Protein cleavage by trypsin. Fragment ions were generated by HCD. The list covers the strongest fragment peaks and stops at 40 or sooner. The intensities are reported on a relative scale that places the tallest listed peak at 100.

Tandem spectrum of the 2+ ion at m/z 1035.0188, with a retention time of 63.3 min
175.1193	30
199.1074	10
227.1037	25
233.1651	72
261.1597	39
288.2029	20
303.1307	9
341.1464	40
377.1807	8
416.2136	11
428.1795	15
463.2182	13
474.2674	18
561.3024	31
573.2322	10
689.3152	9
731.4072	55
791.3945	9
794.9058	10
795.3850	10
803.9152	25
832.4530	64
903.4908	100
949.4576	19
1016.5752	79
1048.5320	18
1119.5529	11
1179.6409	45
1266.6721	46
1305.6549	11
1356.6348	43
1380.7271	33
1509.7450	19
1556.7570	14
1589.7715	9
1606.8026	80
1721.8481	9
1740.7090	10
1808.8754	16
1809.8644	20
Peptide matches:
1. FLSDPENSYLATGLSGELR: 99%
Mods: none; Monoisotopic mass: 2068.0113 Da; Precursor mass error: +5.7 ppm; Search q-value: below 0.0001; Neutral mass: 2068.023 Da; Order not fixed by the main ion series: F1-L2, G13-L14, G16-E17
Fragment annotation: 175.1193 y1 | 199.1074 internal-PE-CO | 227.1037 internal-PE | 233.1651 a2 | 261.1597 b2 | 288.2029 y2 | 341.1464 internal-PEN | 428.1795 internal-PENS | 463.2182 b4 | 474.2674 y4 | 561.3024 y5 | 689.3152 b6 | 731.4072 y7 | 794.9058 y15-H2O(2+) | 795.3850 y15-NH3(2+) | 803.9152 y15(2+) | 832.4530 y8 | 903.4908 y9 | 1016.5752 y10 | 1179.6409 y11 | 1266.6721 y12 | 1380.7271 y13 | 1509.7450 y14 | 1589.7715 y15-NH3 | 1606.8026 y15 | 1721.8481 y16 | 1808.8754 y17 | 1809.8644 y17 isotope